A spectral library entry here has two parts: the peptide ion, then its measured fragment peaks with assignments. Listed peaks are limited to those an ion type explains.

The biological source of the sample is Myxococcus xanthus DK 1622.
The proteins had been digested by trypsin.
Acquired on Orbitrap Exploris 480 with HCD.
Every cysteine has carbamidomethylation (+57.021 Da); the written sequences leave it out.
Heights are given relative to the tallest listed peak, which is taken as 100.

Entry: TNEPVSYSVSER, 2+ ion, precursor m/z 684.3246
* 284.160 3 internal PVS
* 317.148 3 a3
* 327.129 3 b3-H2O
* 328.114 13 b3-NH3
* 345.140 22 b3
* 391.194 8 y3
* 425.166 3 b4-NH3
* 442.195 3 b4
* 512.259 22 y9++
* 577.295 18 y5
* 740.358 15 y6
* 827.389 43 y7
* 926.459 16 y8
* 1023.510 100 y9
* 1152.551 17 y10
ID confidence: 99%

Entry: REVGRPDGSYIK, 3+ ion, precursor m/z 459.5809
* 260.197 5 y2
* 299.676 9 b5++
* 405.715 26 b7++
* 434.229 5 b8++
* 453.578 18 precursor-H2O+++
* 453.911 19 precursor-NH3+++
* 468.738 4 b9-H2O++
* 477.742 21 b9++
* 559.274 100 b10++
* 601.819 59 y11-H2O++
* 615.816 47 b11++
ID confidence: 99%